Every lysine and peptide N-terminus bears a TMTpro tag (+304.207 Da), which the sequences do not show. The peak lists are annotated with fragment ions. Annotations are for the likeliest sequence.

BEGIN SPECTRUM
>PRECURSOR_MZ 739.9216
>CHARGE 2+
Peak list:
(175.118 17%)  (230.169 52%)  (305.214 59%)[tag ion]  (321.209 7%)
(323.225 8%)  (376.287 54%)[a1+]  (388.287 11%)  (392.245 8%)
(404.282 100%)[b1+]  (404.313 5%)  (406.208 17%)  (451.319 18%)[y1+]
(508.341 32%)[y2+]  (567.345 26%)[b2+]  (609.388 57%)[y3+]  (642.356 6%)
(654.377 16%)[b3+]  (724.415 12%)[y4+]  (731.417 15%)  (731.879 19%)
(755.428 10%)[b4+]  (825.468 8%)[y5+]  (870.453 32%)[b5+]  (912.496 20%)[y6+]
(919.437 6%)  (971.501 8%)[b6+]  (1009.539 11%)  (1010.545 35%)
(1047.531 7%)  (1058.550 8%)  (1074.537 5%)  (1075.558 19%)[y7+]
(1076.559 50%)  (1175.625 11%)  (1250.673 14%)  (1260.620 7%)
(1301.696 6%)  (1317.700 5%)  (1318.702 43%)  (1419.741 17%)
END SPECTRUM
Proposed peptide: VYSTDTGK
Assignment confidence: 99%
Mods: only the fixed ones; Elemental formula: C53[13C]14H109N11[15N]4O21; Intensity explained: 54%; Protein's organism: Mus musculus; Observed mass: 1477.829 Da

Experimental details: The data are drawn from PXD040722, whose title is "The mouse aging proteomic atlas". Species: Mus musculus. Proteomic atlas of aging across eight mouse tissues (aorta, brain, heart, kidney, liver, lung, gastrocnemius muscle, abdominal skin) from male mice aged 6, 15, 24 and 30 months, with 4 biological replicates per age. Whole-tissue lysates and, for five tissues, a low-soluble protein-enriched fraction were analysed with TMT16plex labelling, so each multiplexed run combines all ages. The enzyme used for digestion was trypsin. Source instrument: Orbitrap Fusion Lumos.